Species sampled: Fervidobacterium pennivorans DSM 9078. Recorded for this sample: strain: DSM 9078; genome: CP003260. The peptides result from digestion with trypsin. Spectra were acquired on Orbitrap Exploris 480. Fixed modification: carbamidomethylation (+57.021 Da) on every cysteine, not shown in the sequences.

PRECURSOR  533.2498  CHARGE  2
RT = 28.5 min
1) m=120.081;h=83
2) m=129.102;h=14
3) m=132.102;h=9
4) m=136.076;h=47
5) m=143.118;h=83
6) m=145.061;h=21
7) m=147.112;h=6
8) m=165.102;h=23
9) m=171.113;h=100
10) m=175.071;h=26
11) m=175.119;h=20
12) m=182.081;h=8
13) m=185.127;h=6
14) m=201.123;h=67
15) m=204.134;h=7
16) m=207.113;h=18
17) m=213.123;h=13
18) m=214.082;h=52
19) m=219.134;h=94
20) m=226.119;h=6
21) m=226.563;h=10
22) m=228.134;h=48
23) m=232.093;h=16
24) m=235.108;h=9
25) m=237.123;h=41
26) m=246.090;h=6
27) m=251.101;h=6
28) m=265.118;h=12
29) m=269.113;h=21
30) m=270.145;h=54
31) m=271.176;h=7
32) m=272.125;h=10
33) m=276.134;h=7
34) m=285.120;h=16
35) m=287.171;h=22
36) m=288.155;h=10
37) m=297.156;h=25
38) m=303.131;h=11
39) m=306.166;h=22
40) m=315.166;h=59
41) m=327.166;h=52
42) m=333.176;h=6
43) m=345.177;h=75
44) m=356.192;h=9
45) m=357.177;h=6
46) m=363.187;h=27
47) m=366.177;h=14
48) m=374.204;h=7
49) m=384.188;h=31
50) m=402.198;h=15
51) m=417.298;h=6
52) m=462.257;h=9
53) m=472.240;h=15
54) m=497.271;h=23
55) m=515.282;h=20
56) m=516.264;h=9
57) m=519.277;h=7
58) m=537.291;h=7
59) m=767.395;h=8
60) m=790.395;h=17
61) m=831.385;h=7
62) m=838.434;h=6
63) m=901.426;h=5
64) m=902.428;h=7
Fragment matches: 147.112 = y1 +K; 537.291 = y5; 831.385 = y7 +FM[Oxidation]; 902.428 = y8 +A; 235.108 = b2 +YA; 129.102 = y1-H2O; 519.277 = y5-H2O; 767.395 = y7-CH4SO; 838.434 = y8-CH4SO; 207.113 = a2; 120.081 = imm(F); 136.076 = imm(Y)
Leading candidate: YAFM[Oxidation]TSTTK
Confidence in the match: 0.55